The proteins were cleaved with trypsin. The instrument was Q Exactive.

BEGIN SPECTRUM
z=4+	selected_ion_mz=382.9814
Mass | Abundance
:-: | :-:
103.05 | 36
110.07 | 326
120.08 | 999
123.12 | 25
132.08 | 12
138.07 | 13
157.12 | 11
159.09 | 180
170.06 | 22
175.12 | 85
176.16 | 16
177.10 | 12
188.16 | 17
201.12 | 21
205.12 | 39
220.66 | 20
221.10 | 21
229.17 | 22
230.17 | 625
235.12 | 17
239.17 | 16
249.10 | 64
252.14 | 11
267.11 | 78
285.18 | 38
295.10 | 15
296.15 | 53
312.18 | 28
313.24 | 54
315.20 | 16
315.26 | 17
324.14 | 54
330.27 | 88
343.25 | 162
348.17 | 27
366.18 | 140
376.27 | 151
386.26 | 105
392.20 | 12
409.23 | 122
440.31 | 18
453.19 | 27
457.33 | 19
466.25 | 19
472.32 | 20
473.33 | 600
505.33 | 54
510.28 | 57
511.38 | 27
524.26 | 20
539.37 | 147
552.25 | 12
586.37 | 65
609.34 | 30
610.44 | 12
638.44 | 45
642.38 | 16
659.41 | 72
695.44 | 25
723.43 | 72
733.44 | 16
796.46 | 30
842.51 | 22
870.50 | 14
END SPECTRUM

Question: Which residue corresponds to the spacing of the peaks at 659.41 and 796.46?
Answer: Observed 137.05, residue mass 137.06, matched to histidine (H).

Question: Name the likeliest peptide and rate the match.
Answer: FK[TMT6plex]VEHWPK[TMT6plex] (high, 99%)

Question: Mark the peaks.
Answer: 110.07 is immonium H, 120.08 is immonium F, 159.09 is immonium W, 230.17 is whole tag, 249.10 is internal EH-H2O, 267.11 is internal EH, 296.15 is internal HW-CO, 324.14 is internal HW, 348.17 is internal VEH-H2O, 366.18 is internal VEH, 376.27 is y1, 453.19 is internal EHW, 457.33 is internal K[TMT6plex]V, 473.33 is y2, 505.33 is b2, 552.25 is internal VEHW, 586.37 is internal K[TMT6plex]VE, 642.38 is y3-NH3, 659.41 is y3, 723.43 is internal K[TMT6plex]VEH, 733.44 is b4, 796.46 is y4, 842.51 is a5, 870.50 is b5

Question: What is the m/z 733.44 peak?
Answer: The signal at m/z 733.44 is annotated b4: the first 4 residues (FKVE), charge 1+.

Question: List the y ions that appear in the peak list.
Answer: y1, y2, y3 and y4.

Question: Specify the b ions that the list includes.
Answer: b2, b4 and b5.

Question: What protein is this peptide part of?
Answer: Gelsolin-like domain-containing protein (NEMVEDRAFT_v1g98476, A7RZ88), residues 56 to 63.